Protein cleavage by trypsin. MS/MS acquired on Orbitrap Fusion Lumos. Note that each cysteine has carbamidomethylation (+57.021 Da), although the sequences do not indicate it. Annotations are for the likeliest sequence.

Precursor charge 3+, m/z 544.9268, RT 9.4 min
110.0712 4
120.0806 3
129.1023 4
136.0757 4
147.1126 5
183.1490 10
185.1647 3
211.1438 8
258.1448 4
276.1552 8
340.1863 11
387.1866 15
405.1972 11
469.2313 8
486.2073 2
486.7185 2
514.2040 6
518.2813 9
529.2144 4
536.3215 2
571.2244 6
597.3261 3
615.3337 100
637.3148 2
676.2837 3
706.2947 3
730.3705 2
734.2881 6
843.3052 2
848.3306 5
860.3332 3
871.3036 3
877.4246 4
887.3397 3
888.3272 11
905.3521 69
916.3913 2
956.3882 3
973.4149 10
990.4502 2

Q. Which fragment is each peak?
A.
  615.3337 y(5)
  905.3521 b(8)
  387.1866 y(3)-H2O
  405.1972 y(3)
  340.1863 internal PIE
  888.3272 b(8)-NH3
  183.1490 internal IP-CO
  518.2813 y(4)
  469.2313 internal PIEE
  276.1552 y(2)
  211.1438 internal IP
  514.2040 b(4)
  734.2881 b(6)
  571.2244 b(5)
  147.1126 y(1)
  848.3306 b(7)
  258.1448 y(2)-H2O
  136.0757 immonium Y
  129.1023 y(1)-H2O
  110.0712 immonium H
  706.2947 a(6)
  120.0806 immonium F
  597.3261 y(5)-H2O
  887.3397 b(8)-H2O
  486.2073 a(4)

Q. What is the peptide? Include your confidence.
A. {"DNFHGYNGIPIEEK": "very strong"}

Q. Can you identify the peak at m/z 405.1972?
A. The ion y(3) accounts for m/z 405.1972: the last 3 residues (EEK), charge 1+.

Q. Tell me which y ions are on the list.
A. y1, y2, y3, y4 and y5.

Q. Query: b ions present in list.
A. b4, b5, b6, b7 and b8.